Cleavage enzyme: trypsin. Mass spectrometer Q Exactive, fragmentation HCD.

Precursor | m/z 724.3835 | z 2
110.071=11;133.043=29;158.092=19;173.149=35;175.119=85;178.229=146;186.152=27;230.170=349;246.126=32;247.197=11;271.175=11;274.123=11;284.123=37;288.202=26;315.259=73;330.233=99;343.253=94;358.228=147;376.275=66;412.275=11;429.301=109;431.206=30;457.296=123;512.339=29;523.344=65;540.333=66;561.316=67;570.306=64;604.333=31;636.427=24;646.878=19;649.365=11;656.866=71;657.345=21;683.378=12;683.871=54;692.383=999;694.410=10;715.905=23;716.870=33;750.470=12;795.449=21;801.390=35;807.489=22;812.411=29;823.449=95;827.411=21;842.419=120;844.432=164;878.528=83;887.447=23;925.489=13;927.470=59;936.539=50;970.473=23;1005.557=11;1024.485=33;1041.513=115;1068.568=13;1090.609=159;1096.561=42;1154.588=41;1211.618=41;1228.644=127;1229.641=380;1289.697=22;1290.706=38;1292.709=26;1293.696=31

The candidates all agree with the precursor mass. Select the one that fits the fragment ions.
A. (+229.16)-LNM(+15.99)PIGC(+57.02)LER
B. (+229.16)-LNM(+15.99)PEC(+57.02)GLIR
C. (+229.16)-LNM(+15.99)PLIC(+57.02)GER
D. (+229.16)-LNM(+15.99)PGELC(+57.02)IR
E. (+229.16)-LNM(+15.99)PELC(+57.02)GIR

Result: D, (+229.16)-LNM(+15.99)PGELC(+57.02)IR.

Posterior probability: 99%
Peak assignments:
- parent-CH4SO++, 692.383
- whole tag, 230.170
- y7, 844.432
- b2, 457.296
- y9-CH4SO, 1041.513
- a2, 429.301
- b6-CH4SO, 823.449
- b1, 343.253
- y1, 175.119
- a1, 315.259
- y4, 561.316
- b3-CH4SO, 540.333
- y8-CH4SO, 927.470
- b7-CH4SO, 936.539
- b8-CH4SO, 1096.561
- b3, 604.333
- y3-NH3, 431.206
- C(cam) immonium, 133.043
- y2, 288.202
- b6, 887.447
- y7-NH3, 827.411
- y1-NH3, 158.092
- b4-H2O, 683.378
- y2-NH3, 271.175
- b5-CH4SO, 694.410
Another precursor seems to contribute: (+229.16)-QPDAGNIFK(+229.16), charge 2, m/z 724.42; its peaks: y1 376.275, y2 523.344, b3 570.306, y3 636.427, y4 750.470, y5 807.489, b6 812.411, y6 878.528, b7 925.489, y8 1090.609